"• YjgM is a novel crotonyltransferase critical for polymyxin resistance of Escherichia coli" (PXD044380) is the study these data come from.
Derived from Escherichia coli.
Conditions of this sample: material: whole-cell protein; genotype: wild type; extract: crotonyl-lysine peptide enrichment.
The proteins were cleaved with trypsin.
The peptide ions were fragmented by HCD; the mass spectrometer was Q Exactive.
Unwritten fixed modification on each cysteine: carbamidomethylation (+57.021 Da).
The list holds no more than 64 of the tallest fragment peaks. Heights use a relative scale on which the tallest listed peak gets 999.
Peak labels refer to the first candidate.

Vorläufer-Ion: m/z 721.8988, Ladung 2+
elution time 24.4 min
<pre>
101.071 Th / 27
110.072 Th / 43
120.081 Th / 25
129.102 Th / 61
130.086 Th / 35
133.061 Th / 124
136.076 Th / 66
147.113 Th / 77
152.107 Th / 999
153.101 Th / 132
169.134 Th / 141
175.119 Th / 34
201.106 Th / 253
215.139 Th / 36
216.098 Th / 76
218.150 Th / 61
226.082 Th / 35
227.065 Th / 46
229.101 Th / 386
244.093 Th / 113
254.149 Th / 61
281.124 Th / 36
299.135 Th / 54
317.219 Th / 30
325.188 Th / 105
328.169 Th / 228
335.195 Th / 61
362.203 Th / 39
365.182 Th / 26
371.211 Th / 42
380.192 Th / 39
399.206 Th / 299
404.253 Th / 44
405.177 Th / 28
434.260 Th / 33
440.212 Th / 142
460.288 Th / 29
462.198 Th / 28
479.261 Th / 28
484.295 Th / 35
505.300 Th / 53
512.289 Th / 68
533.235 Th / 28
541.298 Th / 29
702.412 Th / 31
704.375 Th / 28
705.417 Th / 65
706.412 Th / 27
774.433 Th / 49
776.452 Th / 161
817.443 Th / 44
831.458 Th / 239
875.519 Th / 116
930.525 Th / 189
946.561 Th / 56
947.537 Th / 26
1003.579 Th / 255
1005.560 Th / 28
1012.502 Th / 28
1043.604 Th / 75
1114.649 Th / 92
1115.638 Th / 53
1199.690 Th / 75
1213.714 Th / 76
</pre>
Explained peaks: 147.113 y1 +K | 218.150 y2 +A | 317.219 y3 +V | 404.253 y4 +S | 505.300 y5 +T | 705.417 y7 +SL | 776.452 y8 +A | 875.519 y9 +V | 946.561 y10 +A | 1003.579 y11 +G | 1199.690 y12 +K(+68.03) | 244.093 b2 +DQ | 440.212 b3 +K(+68.03) | 129.102 y1-H2O | 130.086 y1-NH3 | 226.082 b2-H2O | 227.065 b2-NH3 | 216.098 a2 | 325.188 int K(+68.03)GA | 101.071 imm. Q
Match: DQK(+68.03)GAVASLTSVAK (prob. 0.99)
Modifications: crotonylation on K3 | Molecular formula: C62H107N17O22 | Share of listed intensity explained: 27% | Backbone bonds with an ion: 11 of 13 | From protein: Formate acetyltransferase 1 (pflB, P09373) | Precursor neutral mass: 1441.783 Da | Residues whose order the peaks leave open: D1-Q2, S8-L9